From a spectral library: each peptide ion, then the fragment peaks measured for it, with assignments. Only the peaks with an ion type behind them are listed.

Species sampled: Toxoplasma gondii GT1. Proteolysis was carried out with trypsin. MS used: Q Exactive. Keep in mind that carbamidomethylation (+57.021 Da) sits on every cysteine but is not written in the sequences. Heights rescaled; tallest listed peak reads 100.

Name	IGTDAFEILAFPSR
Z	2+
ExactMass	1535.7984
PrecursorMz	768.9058
|m/e|rel_int|assignment|
|-----|-----|-----|
|120.081|39|Imm-F|
|171.112|22|b2|
|175.119|23|y1|
|342.175|11|y3-NH3|
|345.138|18|int GTDA|
|359.202|58|y3|
|440.214|9|b5-H2O|
|506.271|54|y4|
|577.308|79|y5|
|587.282|9|b6-H2O|
|690.392|91|y6|
|716.325|12|b7-H2O|
|734.336|11|b7|
|803.477|79|y7|
|829.405|11|b8-H2O|
|914.509|12|y8-H2O|
|932.517|100|y8|
|1079.586|99|y9|
|1150.624|40|y10|
|1265.646|24|y11|
|1423.714|17|y13|
Match confidence: 99%

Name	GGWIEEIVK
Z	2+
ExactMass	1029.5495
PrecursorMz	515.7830
|m/e|rel_int|assignment|
|-----|-----|-----|
|72.081|31|Imm-V|
|84.045|8|Imm-E-H2O|
|84.081|18|Imm-K-NH3|
|86.097|86|Imm-L/I|
|87.056|7|a2|
|102.055|8|Imm-E|
|129.102|28|y1-H2O|
|130.086|10|y1-NH3|
|147.112|22|y1|
|159.091|100|Imm-W|
|215.139|6|int IE-CO|
|243.132|8|int IE|
|244.108|6|int GW|
|246.180|15|y2|
|259.091|6|int EE|
|301.128|24|b3|
|359.263|6|y3|
|372.175|21|int IEE|
|450.245|11|y7-NH3²⁺|
|485.258|7|int IEEI|
|488.308|10|y4|
|599.339|6|y5-H2O|
|617.349|41|y5|
|730.432|44|y6|
Match confidence: 99%